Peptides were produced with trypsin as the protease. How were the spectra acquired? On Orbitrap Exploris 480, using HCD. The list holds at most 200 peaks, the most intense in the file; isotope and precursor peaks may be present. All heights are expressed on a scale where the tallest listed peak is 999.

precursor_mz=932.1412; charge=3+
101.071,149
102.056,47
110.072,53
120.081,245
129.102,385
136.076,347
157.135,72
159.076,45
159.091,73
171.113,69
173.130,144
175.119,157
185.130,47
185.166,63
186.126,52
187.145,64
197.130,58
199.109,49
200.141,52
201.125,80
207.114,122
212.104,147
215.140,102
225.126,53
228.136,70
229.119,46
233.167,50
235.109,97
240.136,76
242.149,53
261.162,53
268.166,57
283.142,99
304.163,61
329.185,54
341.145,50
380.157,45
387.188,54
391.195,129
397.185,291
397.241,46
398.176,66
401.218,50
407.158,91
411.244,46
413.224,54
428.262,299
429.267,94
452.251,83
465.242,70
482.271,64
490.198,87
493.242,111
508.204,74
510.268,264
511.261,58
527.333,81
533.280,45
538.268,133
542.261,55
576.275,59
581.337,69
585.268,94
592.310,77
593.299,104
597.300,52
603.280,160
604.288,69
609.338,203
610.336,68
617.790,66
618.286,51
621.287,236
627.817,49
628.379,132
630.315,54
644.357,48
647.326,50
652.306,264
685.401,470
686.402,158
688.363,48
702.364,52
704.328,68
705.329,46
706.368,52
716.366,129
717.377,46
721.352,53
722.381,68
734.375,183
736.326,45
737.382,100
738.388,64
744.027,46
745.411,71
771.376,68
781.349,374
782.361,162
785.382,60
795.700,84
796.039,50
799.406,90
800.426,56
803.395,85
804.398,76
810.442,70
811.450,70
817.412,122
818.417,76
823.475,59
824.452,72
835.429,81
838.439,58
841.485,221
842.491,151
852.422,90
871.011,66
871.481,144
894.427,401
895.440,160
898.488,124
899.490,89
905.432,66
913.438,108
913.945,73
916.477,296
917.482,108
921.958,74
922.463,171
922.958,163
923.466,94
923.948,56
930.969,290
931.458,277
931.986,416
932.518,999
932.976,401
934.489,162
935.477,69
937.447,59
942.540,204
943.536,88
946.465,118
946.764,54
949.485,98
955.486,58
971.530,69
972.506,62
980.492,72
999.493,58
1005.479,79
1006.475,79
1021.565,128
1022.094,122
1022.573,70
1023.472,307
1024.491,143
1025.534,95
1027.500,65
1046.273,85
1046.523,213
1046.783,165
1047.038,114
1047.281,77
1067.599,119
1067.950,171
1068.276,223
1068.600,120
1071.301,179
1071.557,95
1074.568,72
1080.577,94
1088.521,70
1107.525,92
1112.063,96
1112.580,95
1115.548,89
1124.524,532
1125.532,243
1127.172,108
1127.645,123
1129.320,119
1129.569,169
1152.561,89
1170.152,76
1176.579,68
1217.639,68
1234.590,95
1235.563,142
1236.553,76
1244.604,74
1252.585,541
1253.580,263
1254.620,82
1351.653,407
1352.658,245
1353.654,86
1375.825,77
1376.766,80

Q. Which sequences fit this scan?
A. SFGDTLITVPNANIVQTEIENFSER
Reliability: confident

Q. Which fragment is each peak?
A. Imm-Q at 101.07; Imm-E at 102.06; Imm-F at 120.08; y(1) at 175.12; a(2) at 207.11; b(2) at 235.11; PNA internal at 283.14; y(2) at 304.16; VQT internal at 329.19; GDTL internal at 387.19; y(3) at 391.20; PNAN internal at 397.19; b(4) at 407.16; b(5)-H2O at 490.20; b(5) at 508.20; PNANI internal at 510.27; y(4) at 538.27; b(6)-H2O at 603.28; b(6)-H2O isotope at 604.29; PNANIV internal at 609.34; PNANIV internal isotope at 610.34; y(10)-H2O++ at 617.79; y(10)-H2O++ isotope at 618.29; b(6) at 621.29; y(5) at 652.31; b(7)-H2O at 716.37; b(7) at 734.38; y(6) at 781.35; b(8)-H2O at 817.41; b(8)-H2O isotope at 818.42; b(8) at 835.43; y(7) at 894.43; b(9)-H2O at 916.48; b(9)-H2O isotope at 917.48; y(16)-H2O++ at 921.96; b(9) at 934.49; y(17)++ at 980.49; y(8) at 1023.47; y(9) at 1124.52; y(9) isotope at 1125.53; y(10)-NH3 at 1235.56; y(10) at 1252.59; y(10) isotope at 1253.58; y(11) at 1351.65; y(11) isotope at 1352.66; y(11) 2nd isotope at 1353.65

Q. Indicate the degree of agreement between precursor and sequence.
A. The theoretical m/z is 932.1346, which gives an error of +7.0 ppm.

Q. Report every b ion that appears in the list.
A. b2, b4, b5, b6, b7, b8 and b9.

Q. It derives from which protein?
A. Mechanosensitive (MS) ion channel (MscMJ, Q6M0K6, Methanococcus maripaludis), residues 224 to 248.

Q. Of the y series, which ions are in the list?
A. y1, y2, y3, y4, y5, y6, y7, y8, y9, y10, y11 and y17.